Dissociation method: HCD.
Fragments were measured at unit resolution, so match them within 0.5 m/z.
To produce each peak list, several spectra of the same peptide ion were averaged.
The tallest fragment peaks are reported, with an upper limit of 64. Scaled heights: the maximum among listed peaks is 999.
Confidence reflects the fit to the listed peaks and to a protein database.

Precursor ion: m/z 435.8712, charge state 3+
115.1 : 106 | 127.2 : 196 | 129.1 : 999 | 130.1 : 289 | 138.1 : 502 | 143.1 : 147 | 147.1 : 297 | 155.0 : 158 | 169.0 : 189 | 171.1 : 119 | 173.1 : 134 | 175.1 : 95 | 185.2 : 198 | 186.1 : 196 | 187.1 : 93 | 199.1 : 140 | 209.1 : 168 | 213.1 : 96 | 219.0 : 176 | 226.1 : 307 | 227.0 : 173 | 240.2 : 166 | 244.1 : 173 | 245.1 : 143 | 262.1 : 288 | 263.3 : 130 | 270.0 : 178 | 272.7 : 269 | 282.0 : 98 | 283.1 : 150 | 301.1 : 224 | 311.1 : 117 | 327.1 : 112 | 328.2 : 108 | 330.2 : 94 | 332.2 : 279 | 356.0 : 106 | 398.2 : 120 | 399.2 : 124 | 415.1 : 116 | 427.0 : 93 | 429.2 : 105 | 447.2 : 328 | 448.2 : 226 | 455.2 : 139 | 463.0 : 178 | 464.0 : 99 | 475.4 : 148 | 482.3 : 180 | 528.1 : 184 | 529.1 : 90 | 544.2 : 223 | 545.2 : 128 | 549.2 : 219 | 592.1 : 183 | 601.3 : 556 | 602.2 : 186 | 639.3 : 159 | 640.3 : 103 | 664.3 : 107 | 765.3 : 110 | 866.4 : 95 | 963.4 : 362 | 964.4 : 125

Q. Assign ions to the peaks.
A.
147.1 → y1 +K
138.1 → y2++ +K
332.2 → y3 +G
447.2 → y4 +D
544.2 → y5 +P
601.3 → y6 +G
301.1 → y6++
219.0 → b2 +AM[Oxidation]
463.0 → b4 +ED
592.1 → b5 +E
129.1 → y1-H2O
429.2 → y4-H2O
602.2 → y6 isotope

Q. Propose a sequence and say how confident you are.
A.
1. AM[Oxidation]EDEIGPDGKK, 99%

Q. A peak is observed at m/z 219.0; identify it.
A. The peak at m/z 219.0 belongs to b2, i.e. the first 2 residues (AM), charge 1+.